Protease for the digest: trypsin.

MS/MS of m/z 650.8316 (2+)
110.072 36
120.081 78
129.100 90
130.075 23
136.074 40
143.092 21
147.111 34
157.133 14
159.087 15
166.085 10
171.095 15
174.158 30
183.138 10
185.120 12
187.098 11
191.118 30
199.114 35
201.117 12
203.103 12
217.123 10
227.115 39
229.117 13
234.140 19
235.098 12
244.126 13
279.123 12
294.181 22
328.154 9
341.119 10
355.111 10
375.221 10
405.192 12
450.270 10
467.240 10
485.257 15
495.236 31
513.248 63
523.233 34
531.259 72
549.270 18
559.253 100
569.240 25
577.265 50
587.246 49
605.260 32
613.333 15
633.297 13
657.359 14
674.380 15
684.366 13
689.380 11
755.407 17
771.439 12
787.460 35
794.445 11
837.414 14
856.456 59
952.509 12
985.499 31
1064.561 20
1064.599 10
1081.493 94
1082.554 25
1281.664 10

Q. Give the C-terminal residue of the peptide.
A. Residue: lysine (K).

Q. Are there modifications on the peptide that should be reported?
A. Modifications to report: none.

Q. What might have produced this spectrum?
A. AFPETAAYGVFK - 0.99

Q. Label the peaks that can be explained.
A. imm(F) (120.08); y1-H2O (129.10); imm(Y) (136.07); y1 (147.11); a2 (191.12); y2 (294.18); y4 (450.27); y5 (613.33); y6 (684.37); y7 (755.41); y8 (856.46); y9 (985.50); y10 (1082.55)

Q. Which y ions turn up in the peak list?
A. y1, y2, y4, y5, y6, y7, y8, y9 and y10.

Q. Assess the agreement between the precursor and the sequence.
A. A theoretical m/z of 650.8322 puts the error at -1.0 ppm.

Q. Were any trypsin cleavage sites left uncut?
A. None.